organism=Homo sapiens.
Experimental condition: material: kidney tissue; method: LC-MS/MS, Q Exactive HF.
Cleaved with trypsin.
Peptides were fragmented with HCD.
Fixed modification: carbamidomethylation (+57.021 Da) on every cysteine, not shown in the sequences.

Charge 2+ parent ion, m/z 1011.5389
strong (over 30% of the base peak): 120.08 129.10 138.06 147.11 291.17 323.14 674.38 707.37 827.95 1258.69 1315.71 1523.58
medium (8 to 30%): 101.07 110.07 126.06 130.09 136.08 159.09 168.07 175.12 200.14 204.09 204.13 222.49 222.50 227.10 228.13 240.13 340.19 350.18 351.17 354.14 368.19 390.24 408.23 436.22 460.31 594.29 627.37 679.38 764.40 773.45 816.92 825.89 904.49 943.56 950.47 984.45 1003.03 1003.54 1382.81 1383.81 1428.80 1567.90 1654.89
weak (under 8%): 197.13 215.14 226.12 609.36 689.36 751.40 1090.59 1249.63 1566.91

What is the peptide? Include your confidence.
(pyro)-QKQPEIGPASVMVGNLVSGK
Confidence: secure

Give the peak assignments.
immonium Q = 101.07, y1-18 = 129.10, y1-17 = 130.09, y1 = 147.11, NL-28 internal = 200.14, y2 = 204.13, QP internal = 226.12, PE internal = 227.10, NL internal = 228.13, b2 = 240.13, y3 = 291.17, PEI internal = 340.19, b3-18 = 350.18, b3-17 = 351.17, b3 = 368.19, y4 = 390.24, b5 = 594.29, y7 = 674.38, a6 = 679.38, b6-18 = 689.36, b6 = 707.37, b7 = 764.40, y8 = 773.45, b16^2+ = 816.92, y17^2+ = 827.95, y9 = 904.49, precursor-17^2+ = 1003.03, y11 = 1090.59, b12 = 1249.63, y13 = 1258.69, y14 = 1315.71, y15 = 1428.80, y17 = 1654.89

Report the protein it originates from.
Disco-interacting protein 2 homolog C (DIP2C, Q9Y2E4), residues 928 to 947.

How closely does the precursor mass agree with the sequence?
Calculated m/z: 1011.5381; error: +0.8 ppm.

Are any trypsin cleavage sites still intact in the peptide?
Uncut after K2; total 1.